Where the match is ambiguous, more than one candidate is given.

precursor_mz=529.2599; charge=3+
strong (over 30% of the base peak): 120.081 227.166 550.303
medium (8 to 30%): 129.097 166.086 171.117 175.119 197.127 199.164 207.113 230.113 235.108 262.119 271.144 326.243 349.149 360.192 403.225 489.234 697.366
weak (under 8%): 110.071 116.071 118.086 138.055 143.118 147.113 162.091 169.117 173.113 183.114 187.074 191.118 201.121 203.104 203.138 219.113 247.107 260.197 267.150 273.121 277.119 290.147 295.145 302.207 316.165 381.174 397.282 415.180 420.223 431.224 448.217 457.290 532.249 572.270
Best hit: (+26)-LGYETNGGAFFLDR (confidence 0.85)
PTMs: an acetaldehyde adduct on the N-terminus; Monoisotopic mass: 1584.7573 Da; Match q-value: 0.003; Order not shown by the fragments: L1-G2, T5-A9
Fragment matches: imm F at 120.08; y4 at 550.30; y5 at 697.37; y3 at 403.23; b2 at 197.13; y1 at 175.12; b4 at 489.23; b3 at 360.19; b5-H2O at 572.27; int AF at 219.11; int FF-CO at 267.15; y2 at 290.15; int FF at 295.15; int AF-CO at 191.12; y2-NH3 at 273.12

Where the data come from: The protease used was trypsin.